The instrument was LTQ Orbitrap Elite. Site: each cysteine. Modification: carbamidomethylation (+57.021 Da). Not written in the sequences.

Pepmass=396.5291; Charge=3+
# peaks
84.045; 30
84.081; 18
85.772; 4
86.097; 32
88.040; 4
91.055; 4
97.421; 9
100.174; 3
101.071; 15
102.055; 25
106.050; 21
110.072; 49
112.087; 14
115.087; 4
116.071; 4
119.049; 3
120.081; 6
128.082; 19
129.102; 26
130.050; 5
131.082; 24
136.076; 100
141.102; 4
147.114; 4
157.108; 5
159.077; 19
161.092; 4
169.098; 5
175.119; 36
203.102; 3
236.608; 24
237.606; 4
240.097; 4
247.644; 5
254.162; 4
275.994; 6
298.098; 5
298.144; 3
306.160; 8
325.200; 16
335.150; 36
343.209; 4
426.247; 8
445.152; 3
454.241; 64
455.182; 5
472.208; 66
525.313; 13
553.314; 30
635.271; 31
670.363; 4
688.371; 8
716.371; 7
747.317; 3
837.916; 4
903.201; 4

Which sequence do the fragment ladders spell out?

Precursor m/z 396.5291 at 3+ works out to 1186.565 Da neutral mass.

y ladder, read from the C-terminal end, beginning with water plus a proton (19.018):
y1 175.119: +156.101 = R
y2 335.150: +160.031 = C(+57.02)
y3 472.208: +137.058 = H
y4 635.271: +163.063 = Y
From the end of the y ladder to the whole peptide (MH+): 552.30 = an open gap

b series, read from the N-terminus, beginning at a proton (1.007):
b2 254.162: +253.155 = a gap (could be P + R, in either order)
b3 325.200: +71.038 = A
b4 454.241: +129.041 = E
b5 553.314: +99.073 = V
b6 716.371: +163.057 = Y
From the last b ion to the whole peptide (MH+ - H2O): 453.19 = an open gap

Putting the steps together: [253.155]AEVYHCR. This is not a full sequence.

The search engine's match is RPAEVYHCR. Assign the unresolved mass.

RP accounts for the 253.155 gap (calc. 253.154).
Calculated mass 1186.567 Da; observed 1186.565 Da.

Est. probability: 99%
Peak annotations: imm. E-H2O 84.045, imm. E 102.055, imm. H 110.072, imm. R-NH3 112.087, imm. Y 136.076, internal PA-CO 141.102, y1-H2O 157.108, internal PA 169.098, y1 175.119, y3 2+ 236.608, b2 254.162, internal HC 298.098, internal PAE 298.144, b3 325.200, y2 335.150, a4 426.247, b4 454.241, y3-NH3 455.182, y3 472.208, a5 525.313, b5 553.314, y4 635.271, a6 688.371, b6 716.371